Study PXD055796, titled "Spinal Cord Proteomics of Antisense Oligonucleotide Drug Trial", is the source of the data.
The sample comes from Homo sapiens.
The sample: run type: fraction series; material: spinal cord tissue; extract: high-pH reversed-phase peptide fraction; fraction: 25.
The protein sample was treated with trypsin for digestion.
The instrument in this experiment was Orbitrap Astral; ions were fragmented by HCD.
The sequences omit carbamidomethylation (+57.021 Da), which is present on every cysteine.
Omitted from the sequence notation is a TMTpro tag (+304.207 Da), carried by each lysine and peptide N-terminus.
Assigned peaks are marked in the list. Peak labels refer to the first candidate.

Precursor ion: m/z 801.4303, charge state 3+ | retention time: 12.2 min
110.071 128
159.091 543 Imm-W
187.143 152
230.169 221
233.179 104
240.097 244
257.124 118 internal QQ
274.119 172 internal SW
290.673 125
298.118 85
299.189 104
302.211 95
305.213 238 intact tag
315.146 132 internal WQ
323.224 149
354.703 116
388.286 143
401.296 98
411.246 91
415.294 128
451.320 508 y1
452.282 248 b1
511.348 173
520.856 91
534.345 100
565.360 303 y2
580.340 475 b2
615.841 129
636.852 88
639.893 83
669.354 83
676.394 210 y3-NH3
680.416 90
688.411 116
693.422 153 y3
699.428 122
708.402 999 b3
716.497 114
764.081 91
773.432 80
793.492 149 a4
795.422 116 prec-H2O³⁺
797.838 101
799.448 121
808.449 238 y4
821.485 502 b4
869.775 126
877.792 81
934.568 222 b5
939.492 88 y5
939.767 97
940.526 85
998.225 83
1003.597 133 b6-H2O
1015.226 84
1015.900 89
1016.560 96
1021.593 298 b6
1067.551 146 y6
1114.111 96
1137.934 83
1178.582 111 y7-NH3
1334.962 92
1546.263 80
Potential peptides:
#1 FQQILSWQQMDQNK, 99%
Modifications: only the fixed ones; Theoretical neutral mass: 2401.2709 Da; Precursor mass error: -0.8 ppm